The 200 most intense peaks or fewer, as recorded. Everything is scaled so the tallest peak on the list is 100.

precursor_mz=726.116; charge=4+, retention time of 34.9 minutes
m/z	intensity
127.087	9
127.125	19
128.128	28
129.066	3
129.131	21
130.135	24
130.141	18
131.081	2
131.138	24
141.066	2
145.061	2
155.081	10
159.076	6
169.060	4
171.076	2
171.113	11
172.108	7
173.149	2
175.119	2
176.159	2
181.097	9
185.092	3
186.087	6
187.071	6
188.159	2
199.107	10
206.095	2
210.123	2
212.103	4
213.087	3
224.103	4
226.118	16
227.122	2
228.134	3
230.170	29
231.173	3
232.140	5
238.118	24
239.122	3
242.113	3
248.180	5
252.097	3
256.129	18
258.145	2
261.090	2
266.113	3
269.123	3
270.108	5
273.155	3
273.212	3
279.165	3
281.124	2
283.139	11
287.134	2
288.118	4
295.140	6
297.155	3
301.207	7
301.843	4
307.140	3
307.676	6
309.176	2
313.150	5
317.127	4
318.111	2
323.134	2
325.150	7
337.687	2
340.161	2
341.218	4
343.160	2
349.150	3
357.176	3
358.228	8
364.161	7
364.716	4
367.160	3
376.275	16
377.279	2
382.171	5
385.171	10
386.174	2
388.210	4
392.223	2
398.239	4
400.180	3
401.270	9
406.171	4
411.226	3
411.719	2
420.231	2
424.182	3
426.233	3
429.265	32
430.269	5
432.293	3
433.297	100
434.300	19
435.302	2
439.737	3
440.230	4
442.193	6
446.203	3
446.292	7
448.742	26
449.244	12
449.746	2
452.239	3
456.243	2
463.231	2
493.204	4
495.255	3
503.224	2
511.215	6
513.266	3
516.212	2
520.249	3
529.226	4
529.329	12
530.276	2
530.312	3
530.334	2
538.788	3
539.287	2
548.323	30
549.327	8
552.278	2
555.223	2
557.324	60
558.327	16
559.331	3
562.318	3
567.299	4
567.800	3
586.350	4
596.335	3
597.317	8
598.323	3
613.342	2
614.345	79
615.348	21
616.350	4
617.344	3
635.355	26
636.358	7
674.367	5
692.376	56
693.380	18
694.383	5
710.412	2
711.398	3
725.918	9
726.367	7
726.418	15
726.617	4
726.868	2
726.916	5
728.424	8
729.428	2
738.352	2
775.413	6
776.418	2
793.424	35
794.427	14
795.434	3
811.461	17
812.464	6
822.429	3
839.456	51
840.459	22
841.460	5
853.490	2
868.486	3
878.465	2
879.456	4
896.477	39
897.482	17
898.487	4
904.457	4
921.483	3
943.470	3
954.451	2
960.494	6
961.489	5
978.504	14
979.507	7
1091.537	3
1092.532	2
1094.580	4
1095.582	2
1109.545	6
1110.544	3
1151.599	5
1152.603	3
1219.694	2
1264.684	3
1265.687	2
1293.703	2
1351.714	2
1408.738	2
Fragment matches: y1 = 376.275; y2 = 433.297; y3 = 548.323; y4 = 635.355; y5 = 692.376; y6 = 793.424; y7 = 921.483; y8 = 978.504; y9 = 1109.545; b1 = 301.207; b2 = 358.228; b3 = 429.265; b4 = 557.324; b5 = 614.345; b6 = 711.398; b7 = 839.456; b8 = 896.477; b10 = 1094.580; b11 = 1151.599; b12 = 1264.684; b13 = 1351.714; b14 = 1408.738; y3-H2O = 530.312; y4-H2O = 617.344; y4-H2O^2 = 309.176; y5-H2O = 674.367; y5-H2O^2 = 337.687; y6-H2O = 775.413; y6-H2O^2 = 388.210; y7-NH3 = 904.457; y7-H2O^2 = 452.239; y8-H2O = 960.494; y9-H2O = 1091.537; y13-H2O^2 = 738.352; b5-H2O = 596.335; b5-NH3 = 597.317; b7-NH3 = 822.429; b8-H2O = 878.465; b8-NH3 = 879.456; a1 = 273.212; a3 = 401.270; a4 = 529.329; a5 = 586.350; a7 = 811.461; a8 = 868.486; internal GP-CO = 127.087; internal GA = 129.066; internal TG-CO = 131.081; internal TG-H2O = 141.066; internal SG = 145.061; internal GP = 155.081; internal TG = 159.076; internal GE-H2O = 169.060; internal GL = 171.113; internal PT-H2O = 181.097; internal QG = 186.087; internal GE = 187.071; internal PT = 199.107; internal SGP-H2O = 224.103; internal PQ = 226.118; internal GPT-H2O = 238.118; internal SGP = 242.113; internal GPT = 256.129; internal GLS = 258.145; internal EM = 261.090; internal GQT-H2O = 269.123; internal TGE-H2O = 270.108; internal QGP = 283.139; internal GQT = 287.134; internal TGE = 288.118; internal GPTG = 313.150; internal MGQ = 317.127; internal GEM = 318.111; internal GPQG = 340.161; internal SGPT = 343.160; internal PTGE = 385.171; internal PTGLS = 456.243; internal PTGLSG = 513.266; internal PTGEM = 516.212; cleaved tag = 230.170; reporter = 127.125; reporter = 128.128; reporter = 129.131; reporter = 130.135; reporter = 130.141; reporter = 131.138; internal PQ 13C = 227.122; cleaved tag 13C = 231.173; internal GPT-H2O 13C = 239.122; y1 13C = 377.279; internal PTGE 13C = 386.174; b3 13C = 430.269; y2 13C = 434.300; y2 13C2 = 435.302; a4 13C = 530.334; y3 13C = 549.327; b4 13C = 558.327; b4 13C2 = 559.331; b5-NH3 13C = 598.323; b5 13C = 615.348; b5 13C2 = 616.350; y4 13C = 636.358; y5 13C = 693.380; y5 13C2 = 694.383; y6-H2O 13C = 776.418; y6 13C = 794.427; y6 13C2 = 795.434; a7 13C = 812.464; b7 13C = 840.459; b7 13C2 = 841.460; b8 13C = 897.482; b8 13C2 = 898.487; y8-H2O 13C = 961.489; y8 13C = 979.507; y9-H2O 13C = 1092.532; b10 13C = 1095.582; y9 13C = 1110.544; b11 13C = 1152.603; b12 13C = 1265.687
Potential peptides:
1. (+229.16)-AGAQGPQGPTGLSGPTGEMGQTGSDGK(+229.16): 99%
Mods: a TMT 6/10/11-plex tag on the N-terminus and a TMT 6/10/11-plex tag on K27
Theoretical neutral mass: 2900.4340 Da
Intensity explained: 80%
From protein: Type I collagen (A0A3G1ZIU1)
Termini: one end was not made by the enzyme

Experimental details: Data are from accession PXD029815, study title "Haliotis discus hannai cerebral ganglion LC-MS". The sample derives from Haliotis discus hannai. Experimental condition: run type: fraction series; material: cerebral ganglion; time of day: 00:00 (group D) and 12:00 (group L) mixed in TMT set. The digest was prepared with trypsin. The instrument in this experiment was LTQ FT; ions were fragmented by HCD.